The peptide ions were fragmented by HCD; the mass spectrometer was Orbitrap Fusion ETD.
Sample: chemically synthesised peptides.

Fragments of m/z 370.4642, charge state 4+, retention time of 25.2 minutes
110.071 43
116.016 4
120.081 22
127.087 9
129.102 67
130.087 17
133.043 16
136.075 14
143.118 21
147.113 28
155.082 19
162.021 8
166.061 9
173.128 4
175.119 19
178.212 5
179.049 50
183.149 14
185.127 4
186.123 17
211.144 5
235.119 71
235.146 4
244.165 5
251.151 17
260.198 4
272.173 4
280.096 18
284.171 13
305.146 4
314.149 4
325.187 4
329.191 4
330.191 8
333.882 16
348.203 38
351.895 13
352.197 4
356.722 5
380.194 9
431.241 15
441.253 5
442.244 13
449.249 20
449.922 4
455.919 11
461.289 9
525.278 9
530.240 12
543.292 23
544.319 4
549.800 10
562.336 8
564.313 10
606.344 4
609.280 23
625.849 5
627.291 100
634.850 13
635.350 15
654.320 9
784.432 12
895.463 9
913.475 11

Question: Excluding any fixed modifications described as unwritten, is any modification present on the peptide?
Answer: Modifications to report: none.

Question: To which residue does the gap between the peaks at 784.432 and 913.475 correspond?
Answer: It works out to 129.043, which fits glutamate (E) (residue mass 129.043).

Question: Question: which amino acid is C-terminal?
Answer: K, lysine.

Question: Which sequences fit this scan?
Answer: IPGLGKELQTGTHK (near certain)

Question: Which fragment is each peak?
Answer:
- y1, 147.113
- y2, 284.171
- y4, 442.244
- y5, 543.292
- y7, 784.432
- y8, 913.475
- y10(2+), 549.800
- y11(2+), 606.344
- y12(2+), 634.850
- y13(3+), 455.919
- b2, 211.144
- b7(2+), 348.203
- y1-H2O, 129.102
- y1-NH3, 130.087
- y5-H2O, 525.278
- y6-NH3, 654.320
- y8-H2O, 895.463
- y12-H2O(2+), 625.849
- a2, 183.149
- internal PGLG, 325.187
- imm H, 110.071
- y12(2+) isotope, 635.350

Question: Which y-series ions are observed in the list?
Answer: y1, y2, y4, y5, y7, y8, y10, y11, y12 and y13.

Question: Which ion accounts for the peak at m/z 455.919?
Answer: You are looking at y13(3+) at m/z 455.919, which corresponds to the last 13 residues (PGLGKELQTGTHK), charge 3+.

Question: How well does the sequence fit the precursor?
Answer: Compared with the calculated m/z (370.4636), the error amounts to +1.6 ppm.